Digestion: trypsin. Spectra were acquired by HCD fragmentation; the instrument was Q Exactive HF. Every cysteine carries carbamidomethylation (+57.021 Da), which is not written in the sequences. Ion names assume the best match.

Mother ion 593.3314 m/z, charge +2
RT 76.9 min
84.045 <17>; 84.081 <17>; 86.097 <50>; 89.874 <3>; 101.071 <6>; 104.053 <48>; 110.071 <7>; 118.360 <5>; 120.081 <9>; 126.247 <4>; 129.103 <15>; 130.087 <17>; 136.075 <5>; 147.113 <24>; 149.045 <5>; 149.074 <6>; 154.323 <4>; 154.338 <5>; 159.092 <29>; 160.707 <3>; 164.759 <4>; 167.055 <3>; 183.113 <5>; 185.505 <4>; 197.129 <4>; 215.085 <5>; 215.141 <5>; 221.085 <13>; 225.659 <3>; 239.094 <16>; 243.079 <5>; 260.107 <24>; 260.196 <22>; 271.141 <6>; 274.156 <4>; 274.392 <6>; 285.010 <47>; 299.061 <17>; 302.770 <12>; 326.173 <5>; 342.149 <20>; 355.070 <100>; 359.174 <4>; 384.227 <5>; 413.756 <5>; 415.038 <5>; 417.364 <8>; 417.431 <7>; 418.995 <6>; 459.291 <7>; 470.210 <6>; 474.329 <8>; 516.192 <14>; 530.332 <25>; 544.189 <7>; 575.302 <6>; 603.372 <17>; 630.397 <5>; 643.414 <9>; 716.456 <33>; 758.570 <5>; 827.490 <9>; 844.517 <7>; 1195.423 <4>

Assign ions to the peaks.
a1 84.045; imm. K-NH3 84.081; imm. L/I 86.097; imm. Q 101.071; imm. M 104.053; y1-H2O 129.103; y1-NH3 130.087; y1 147.113; a2 183.113; y2 260.196; b3 342.149; internal VMQ 359.174; y7-H2O(2+) 413.756; b4 470.210; y4 474.329; y5 603.372; y6 716.456; y7-NH3 827.490; y7 844.517

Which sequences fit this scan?
[Gln->pyro-Glu]-QVMQLETLLK
Estimated confidence: high, 99%

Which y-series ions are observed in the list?
y1, y2, y4, y5, y6 and y7.

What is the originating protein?
Large ribosomal subunit protein mL64 (CRIF, Q9VP13), residues 109 to 118.